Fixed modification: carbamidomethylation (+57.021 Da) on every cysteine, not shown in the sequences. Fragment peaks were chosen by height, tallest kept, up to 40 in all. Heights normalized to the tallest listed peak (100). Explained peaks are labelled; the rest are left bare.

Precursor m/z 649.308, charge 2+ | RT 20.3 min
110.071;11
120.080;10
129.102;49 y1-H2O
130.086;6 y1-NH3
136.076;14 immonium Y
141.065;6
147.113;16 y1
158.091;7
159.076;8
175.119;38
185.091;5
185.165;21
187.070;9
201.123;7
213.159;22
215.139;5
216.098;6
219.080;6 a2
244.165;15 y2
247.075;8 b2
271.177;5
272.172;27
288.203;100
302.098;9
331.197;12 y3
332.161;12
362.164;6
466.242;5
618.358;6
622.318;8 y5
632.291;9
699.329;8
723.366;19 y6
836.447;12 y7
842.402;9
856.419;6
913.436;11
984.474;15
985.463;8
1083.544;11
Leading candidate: MDNTLTYQSPK
Assignment confidence: 0.99
Formula: C55H88N14O20S
Calculated monoisotopic mass: 1296.6020 Da
Share of listed intensity explained: 29%
Bonds covered: 7 of 10
Precursor neutral mass: 1296.601 Da
Order taken from the database: M1-D2, N3-T4, Y7-Q8

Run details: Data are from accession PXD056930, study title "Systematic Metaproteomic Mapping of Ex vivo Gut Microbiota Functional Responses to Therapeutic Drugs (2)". Conditions of this sample: organism: human gut metagenome; material: feces (ex vivo cultured gut microbiota). The digesting enzyme was trypsin. Mass spectrometer: Orbitrap Exploris 480. Fragmentation method: HCD.